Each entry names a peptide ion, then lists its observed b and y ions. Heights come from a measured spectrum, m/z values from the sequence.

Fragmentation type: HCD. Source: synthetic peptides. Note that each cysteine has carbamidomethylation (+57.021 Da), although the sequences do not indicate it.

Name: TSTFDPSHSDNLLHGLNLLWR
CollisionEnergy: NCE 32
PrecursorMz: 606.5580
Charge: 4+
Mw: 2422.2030
ms2:
  1121.658: 7  # y9
  1067.545: 3  # y18 2+
  1008.574: 30  # y8
  994.011: 9  # y17 2+
  936.497: 39  # y16 2+
  887.971: 10  # y15 2+
  871.515: 54  # y7
  844.455: 16  # y14 2+
  814.493: 9  # y6
  775.926: 22  # y13 2+
  774.726: 10  # y20 3+
  745.715: 24  # y19 3+
  732.410: 6  # y12 2+
  712.032: 18  # y18 3+
  701.409: 15  # y5
  674.896: 8  # y11 2+
  663.010: 31  # y17 3+
  624.667: 100  # y16 3+
  617.875: 2  # y10 2+
  592.316: 14  # y15 3+
  587.366: 4  # y4
  563.306: 16  # y14 3+
  561.333: 5  # y9 2+
  504.791: 47  # y8 2+
  474.282: 4  # y3
  361.198: 5  # y2
  189.087: 29  # b2
  175.119: 10  # y1

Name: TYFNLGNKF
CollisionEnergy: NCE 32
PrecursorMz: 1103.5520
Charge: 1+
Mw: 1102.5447
ms2:
  839.441: 34  # y7
  692.373: 50  # y6
  639.314: 32  # b5
  578.330: 47  # y5
  526.230: 56  # b4
  465.246: 68  # y4
  412.187: 62  # b3
  408.224: 26  # y3
  294.181: 31  # y2
  265.118: 100  # b2

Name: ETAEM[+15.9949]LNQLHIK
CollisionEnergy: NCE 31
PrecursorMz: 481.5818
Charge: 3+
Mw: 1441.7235
ms2:
  1012.561: 12  # y8
  865.525: 57  # y7
  752.441: 100  # y6
  657.348: 4  # y11 2+
  638.398: 47  # y5
  606.824: 38  # y10 2+
  578.213: 4  # b5
  571.305: 26  # y9 2+
  510.340: 69  # y4
  506.784: 80  # y8 2+
  433.266: 33  # y7 2+
  431.177: 6  # b4
  397.256: 89  # y3
  376.724: 26  # y6 2+
  319.703: 4  # y5 2+
  302.135: 6  # b3
  260.197: 69  # y2
  255.674: 5  # y4 2+
  231.098: 11  # b2
  199.132: 4  # y3 2+
  147.113: 73  # y1

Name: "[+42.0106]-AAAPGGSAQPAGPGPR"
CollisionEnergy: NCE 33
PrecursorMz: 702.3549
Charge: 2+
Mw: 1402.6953
ms2:
  1148.581: 79  # y13
  1132.538: 1  # b14
  1051.528: 23  # y12
  994.506: 14  # y11
  937.485: 9  # y10
  850.453: 16  # y9
  779.416: 20  # y8
  651.357: 100  # y7
  610.313: 4  # y14 2+
  574.794: 78  # y13 2+
  554.305: 4  # y6
  483.267: 12  # y5
  426.246: 8  # y4
  272.172: 2  # y2
  256.129: 22  # b3
  185.092: 84  # b2
  175.119: 5  # y1

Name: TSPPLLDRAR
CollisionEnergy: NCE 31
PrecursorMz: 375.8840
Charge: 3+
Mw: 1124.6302
ms2:
  840.505: 5  # y7
  743.452: 2  # y6
  630.368: 3  # y5
  512.799: 4  # y9 2+
  469.283: 36  # y8 2+
  420.756: 100  # y7 2+
  402.257: 7  # y3
  372.230: 6  # y6 2+
  315.688: 3  # y5 2+
  246.156: 3  # y2
  201.632: 4  # y3 2+
  189.087: 9  # b2
  175.119: 6  # y1

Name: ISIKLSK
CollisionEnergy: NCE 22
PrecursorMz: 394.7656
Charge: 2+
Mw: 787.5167
ms2:
  675.440: 100  # y6
  642.419: 5  # b6
  588.408: 41  # y5
  555.386: 3  # b5
  475.324: 12  # y4
  442.302: 4  # b4
  347.229: 5  # y3
  338.224: 27  # y6 2+
  294.708: 3  # y5 2+
  234.145: 4  # y2
  201.123: 20  # b2
  147.113: 5  # y1

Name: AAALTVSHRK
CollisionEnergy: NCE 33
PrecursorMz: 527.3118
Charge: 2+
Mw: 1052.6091
ms2:
  911.542: 9  # y8
  840.505: 10  # y7
  727.421: 40  # y6
  626.373: 21  # y5
  527.319: 100  # b6
  491.793: 9  # y9 2+
  456.275: 18  # y8 2+
  454.259: 3  # b9 2+
  440.273: 6  # y3
  428.250: 3  # b5
  420.756: 13  # y7 2+
  364.214: 8  # y6 2+
  327.203: 5  # b4
  313.690: 2  # y5 2+
  303.214: 3  # y2
  214.119: 33  # b3
  147.113: 12  # y1
  143.081: 14  # b2

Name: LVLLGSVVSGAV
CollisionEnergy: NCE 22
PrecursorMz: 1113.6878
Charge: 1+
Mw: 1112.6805
ms2:
  996.609: 100  # b11
  925.572: 22  # b10
  901.535: 20  # y10
  868.550: 45  # b9
  788.451: 20  # y9
  781.518: 89  # b8
  682.450: 69  # b7
  675.367: 15  # y8
  618.346: 6  # y7
  583.381: 19  # b6
  531.314: 7  # y6
  496.349: 7  # b5
  439.328: 6  # b4
  432.245: 4  # y5
  333.177: 3  # y4
  326.244: 5  # b3

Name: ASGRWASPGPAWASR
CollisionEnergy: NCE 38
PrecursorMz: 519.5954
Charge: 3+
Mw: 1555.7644
ms2:
  1038.512: 5  # b11
  967.474: 2  # b10
  928.464: 4  # y9
  870.422: 50  # b9
  841.432: 33  # y8
  813.400: 2  # b8
  744.379: 79  # y7
  743.371: 14  # y14 2+
  716.347: 59  # b7
  699.855: 10  # y13 2+
  687.357: 66  # y6
  671.344: 6  # y12 2+
  629.315: 18  # b6
  590.305: 67  # y5
  558.278: 14  # b5
  519.267: 100  # y4
  500.254: 3  # y10 2+
  484.241: 3  # b10 2+
  435.714: 4  # b9 2+
  421.219: 12  # y8 2+
  372.693: 3  # y7 2+
  372.199: 18  # b4
  344.182: 27  # y6 2+
  333.188: 35  # y3
  262.151: 9  # y2
  260.137: 1  # y4 2+
  175.119: 25  # y1
  159.076: 8  # b2